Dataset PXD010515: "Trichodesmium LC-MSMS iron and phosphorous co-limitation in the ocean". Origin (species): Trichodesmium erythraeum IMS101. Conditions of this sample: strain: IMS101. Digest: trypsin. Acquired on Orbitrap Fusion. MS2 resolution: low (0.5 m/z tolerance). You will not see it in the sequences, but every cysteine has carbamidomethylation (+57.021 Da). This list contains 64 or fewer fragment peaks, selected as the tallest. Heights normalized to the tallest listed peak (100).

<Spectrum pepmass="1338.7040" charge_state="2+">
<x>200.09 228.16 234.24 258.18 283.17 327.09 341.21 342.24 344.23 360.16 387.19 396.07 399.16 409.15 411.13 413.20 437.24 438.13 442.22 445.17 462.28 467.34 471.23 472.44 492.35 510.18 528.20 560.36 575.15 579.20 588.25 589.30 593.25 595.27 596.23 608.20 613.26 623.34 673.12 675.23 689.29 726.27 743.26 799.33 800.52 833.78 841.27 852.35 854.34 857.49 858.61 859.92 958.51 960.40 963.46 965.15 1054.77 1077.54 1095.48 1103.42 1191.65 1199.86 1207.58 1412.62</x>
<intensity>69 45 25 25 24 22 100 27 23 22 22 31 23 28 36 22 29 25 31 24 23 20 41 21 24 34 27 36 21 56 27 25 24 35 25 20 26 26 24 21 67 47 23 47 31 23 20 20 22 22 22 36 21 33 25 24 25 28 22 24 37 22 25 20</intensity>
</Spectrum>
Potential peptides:
* NLIASNLEGIDISEIELYEVNLSK (very likely, 90%)
Mods: none
Chemical formula: C118H194N28O42
Calculated monoisotopic mass: 2675.3905 Da
Mass error: +1.1 ppm
Protein match: Pentapeptide repeat (Tery_4112, Q10XA4)
Protein's organism: Trichodesmium erythraeum
Observed mass: 2675.393 Da
Order not fixed by the main ion series: N1-L2, A4-N6, E8-E14, I15-L17, V20-L22, S23-K24
What each peak is: 200.09 (a2); 228.16 (b2); 234.24 (y2); 341.21 (b3); 560.36 (y5); 595.27 (b6-H2O); 613.26 (b6); 689.29 (y6); 726.27 (b7); 852.35 (y7); 1077.54 (y9-NH3); 1207.58 (y10)